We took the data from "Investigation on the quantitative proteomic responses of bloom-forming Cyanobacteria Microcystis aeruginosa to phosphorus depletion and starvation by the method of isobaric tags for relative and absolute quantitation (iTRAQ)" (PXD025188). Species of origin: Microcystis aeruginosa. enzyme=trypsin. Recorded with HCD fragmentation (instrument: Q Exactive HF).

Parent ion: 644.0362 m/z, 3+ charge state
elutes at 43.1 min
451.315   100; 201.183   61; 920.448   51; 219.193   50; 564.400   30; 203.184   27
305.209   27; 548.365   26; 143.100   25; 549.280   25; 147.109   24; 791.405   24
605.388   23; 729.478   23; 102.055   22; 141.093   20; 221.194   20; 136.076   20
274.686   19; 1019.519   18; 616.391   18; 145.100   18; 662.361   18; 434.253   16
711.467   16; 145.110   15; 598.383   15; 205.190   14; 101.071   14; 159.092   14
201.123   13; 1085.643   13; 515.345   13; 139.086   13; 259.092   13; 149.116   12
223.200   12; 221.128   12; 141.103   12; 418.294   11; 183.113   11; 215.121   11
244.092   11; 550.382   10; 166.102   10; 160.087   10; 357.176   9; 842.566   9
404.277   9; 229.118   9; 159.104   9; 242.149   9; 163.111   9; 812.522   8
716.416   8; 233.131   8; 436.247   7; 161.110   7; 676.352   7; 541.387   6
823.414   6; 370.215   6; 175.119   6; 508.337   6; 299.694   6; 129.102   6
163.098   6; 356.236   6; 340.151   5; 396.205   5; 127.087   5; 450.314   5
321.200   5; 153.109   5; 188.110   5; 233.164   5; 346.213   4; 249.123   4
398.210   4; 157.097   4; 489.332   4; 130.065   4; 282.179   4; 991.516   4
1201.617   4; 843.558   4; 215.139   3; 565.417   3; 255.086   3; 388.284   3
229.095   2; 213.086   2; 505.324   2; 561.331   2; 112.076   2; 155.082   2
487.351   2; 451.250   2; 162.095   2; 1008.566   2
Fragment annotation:
- y1 +K[iTRAQ8plex], 451.315
- y2 +L, 564.400
- y3 +F, 711.467
- y3 2+, 356.236
- y4 +T, 812.522
- b1 +[iTRAQ8plex]-E, 434.253
- b2 +D, 549.280
- b3 +L, 662.361
- b4 +E, 791.405
- b5 +E, 920.448
- b6 +V, 1019.519
- b8-H2O, 1201.617
- a6, 991.516
- E immonium, 102.055
- intact tag, 305.209
Candidates, best first:
  [iTRAQ8plex]-EDLEEVVTFLK[iTRAQ8plex] [99%]
Calculated mass: 1929.0920 Da
Mass error: -2.7 ppm
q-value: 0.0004
Source protein: ATP-dependent zinc metalloprotease FtsH (ftsH, B0JU71)
Protein positions: 187-197
Taxon: Microcystis aeruginosa
Precursor neutral mass: 1929.087 Da
Residues the ladder does not order: none